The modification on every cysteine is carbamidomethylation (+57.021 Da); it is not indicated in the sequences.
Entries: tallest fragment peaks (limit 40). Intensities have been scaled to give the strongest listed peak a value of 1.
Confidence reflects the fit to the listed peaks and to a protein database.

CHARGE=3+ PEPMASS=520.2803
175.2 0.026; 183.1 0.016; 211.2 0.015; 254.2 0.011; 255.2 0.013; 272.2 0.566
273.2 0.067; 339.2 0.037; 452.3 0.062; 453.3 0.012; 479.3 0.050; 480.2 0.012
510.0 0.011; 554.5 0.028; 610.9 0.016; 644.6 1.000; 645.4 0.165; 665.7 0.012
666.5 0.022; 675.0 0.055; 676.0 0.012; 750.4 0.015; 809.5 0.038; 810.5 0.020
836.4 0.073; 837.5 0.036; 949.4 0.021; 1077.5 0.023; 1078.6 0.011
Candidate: PIQLPFIPHEDPR - 90%
Monoisotopic mass: 1557.8304 Da | Precursor error: -7.2 ppm | Order not fixed by the main ion series: P1-I2, P5-I7, P8-D11
Matched peaks:
644.6 b11^2+
272.2 y2
452.3 b4
675.0 y11^2+
809.5 b7
339.2 b3
554.5 y9^2+
175.2 y1
810.5 b7 iso1
750.4 y6
211.2 b2
453.3 b4 iso1

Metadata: The protease here was trypsin. Spectra from LTQ Orbitrap Velos. Fragments were measured at unit resolution, so match them within 0.5 m/z.